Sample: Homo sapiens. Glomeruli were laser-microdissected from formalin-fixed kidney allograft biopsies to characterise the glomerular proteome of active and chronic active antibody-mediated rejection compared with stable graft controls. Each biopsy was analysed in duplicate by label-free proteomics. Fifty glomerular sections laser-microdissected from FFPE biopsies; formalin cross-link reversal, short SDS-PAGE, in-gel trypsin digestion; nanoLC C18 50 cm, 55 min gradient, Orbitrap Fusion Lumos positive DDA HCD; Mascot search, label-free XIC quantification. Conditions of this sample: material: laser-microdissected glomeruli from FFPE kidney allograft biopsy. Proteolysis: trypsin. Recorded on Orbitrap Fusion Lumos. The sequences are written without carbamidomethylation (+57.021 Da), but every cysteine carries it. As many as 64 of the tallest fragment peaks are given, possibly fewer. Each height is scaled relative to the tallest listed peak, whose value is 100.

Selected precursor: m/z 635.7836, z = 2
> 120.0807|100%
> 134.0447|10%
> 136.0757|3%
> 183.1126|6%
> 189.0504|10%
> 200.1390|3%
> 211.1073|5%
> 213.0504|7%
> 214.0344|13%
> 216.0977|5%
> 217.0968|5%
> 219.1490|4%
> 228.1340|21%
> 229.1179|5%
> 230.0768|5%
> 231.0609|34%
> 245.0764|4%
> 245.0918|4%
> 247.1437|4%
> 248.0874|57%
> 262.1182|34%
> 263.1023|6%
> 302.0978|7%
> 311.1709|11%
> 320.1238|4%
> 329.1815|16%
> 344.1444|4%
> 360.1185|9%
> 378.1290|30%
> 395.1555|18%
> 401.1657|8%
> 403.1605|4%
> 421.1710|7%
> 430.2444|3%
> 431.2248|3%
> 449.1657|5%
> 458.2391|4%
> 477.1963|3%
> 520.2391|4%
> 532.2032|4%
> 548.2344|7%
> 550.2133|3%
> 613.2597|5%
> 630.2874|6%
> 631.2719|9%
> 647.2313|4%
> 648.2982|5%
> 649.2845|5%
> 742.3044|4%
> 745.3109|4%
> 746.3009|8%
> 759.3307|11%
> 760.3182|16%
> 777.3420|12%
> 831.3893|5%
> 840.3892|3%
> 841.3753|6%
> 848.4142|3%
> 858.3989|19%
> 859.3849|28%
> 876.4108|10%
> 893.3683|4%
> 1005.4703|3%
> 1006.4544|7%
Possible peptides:
1. LNTFGDEVFND	almost certain, 99%
Error: +1.0 ppm
Bond coverage: 7 of 10
Protein match: Laminin subunit gamma-1 (LAMC1, P11047)
Position in protein: 256-266
Organism: Homo sapiens
Precursor neutral mass: 1269.553 Da
Stretches of unproven order: L1-N2, F4-D6
Matched peaks:
Imm-F	120.0807
y2	248.0874
int(FN)	262.1182
y2-NH3	231.0609
y3-NH3	378.1290
b8-NH3	859.3849
b2	228.1340
b8-H2O	858.3989
y3	395.1555
b7-NH3	760.3182
b3	329.1815
b7	777.3420
b7-H2O	759.3307
b3-H2O	311.1709
y1	134.0447
b8	876.4108
b6-NH3	631.2719
int(GDEV)	401.1657
int(GDE)	302.0978
int(TFGD)	421.1710
b9-NH3	1006.4544
b6-H2O	630.2874
int(FGDE)	449.1657
b2-NH3	211.1073
int(EV)	229.1179
y2-H2O	230.0768
int(NT)	216.0977
b6	648.2982
int(DE)	245.0764
int(VF-CO)	219.1490
b4-H2O	458.2391
int(DEV)	344.1444
int(VF)	247.1437
int(FGD)	320.1238
b9-H2O	1005.4703
y4-NH3	477.1963
a2	200.1390
a8	848.4142